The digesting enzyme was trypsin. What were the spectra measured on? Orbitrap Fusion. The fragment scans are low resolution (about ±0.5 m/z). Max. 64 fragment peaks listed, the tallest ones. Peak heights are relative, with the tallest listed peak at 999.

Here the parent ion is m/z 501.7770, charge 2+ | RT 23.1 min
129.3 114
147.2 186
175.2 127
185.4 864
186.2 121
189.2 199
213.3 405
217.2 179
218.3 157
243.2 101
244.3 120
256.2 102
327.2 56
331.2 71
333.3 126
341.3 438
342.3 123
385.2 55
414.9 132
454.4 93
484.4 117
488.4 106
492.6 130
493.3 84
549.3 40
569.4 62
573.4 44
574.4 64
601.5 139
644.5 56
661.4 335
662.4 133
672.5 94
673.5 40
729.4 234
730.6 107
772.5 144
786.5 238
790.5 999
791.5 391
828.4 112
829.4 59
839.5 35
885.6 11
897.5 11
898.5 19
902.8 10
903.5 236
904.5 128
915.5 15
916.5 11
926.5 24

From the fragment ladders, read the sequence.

Taking the precursor at m/z 501.7770 with its charge of 2+, we get a neutral mass of 1001.539 Da.

Beginning at water plus a proton (19.018), read the y ions from the C-terminus:
y1 147.2: +128.2 = K/Q
y2 218.3: +71.1 = A
y3 333.3: +115.0 = D
y5 574.4: +241.1 = perhaps K/Q + L/I (order unknown)
y6 661.4: +87.0 = S
y7 790.5: +129.1 = E
y8 903.5: +113.0 = L/I
Intact peptide (MH+) less the final y ion: 99.0 = V

For the b series, read from the N-terminus and start from a proton (1.007):
b2 213.3: +212.3 = perhaps D + P, or L/I + V (order unknown)
b3 342.3: +129.0 = E

These steps get as far as VLES[gap 241.1]DA(K/Q), leaving the gaps open. Mass does not tell L from I, so L stands for either.

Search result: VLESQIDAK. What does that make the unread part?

241.1 Da is QI, whose residues add up to 241.143.
Total: 1001.539 Da calculated, 1001.539 Da from the precursor.

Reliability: confident
Explained peaks: 129.3: y1-H2O; 147.2: y1; 185.4: a2; 213.3: b2; 218.3: y2; 331.2: y6²⁺; 333.3: y3; 342.3: b3; 574.4: y5; 644.5: y6-NH3; 661.4: y6; 662.4: y6 M+1; 772.5: y7-H2O; 790.5: y7; 791.5: y7 M+1; 839.5: b8-NH3; 885.6: y8-H2O; 903.5: y8; 904.5: y8 M+1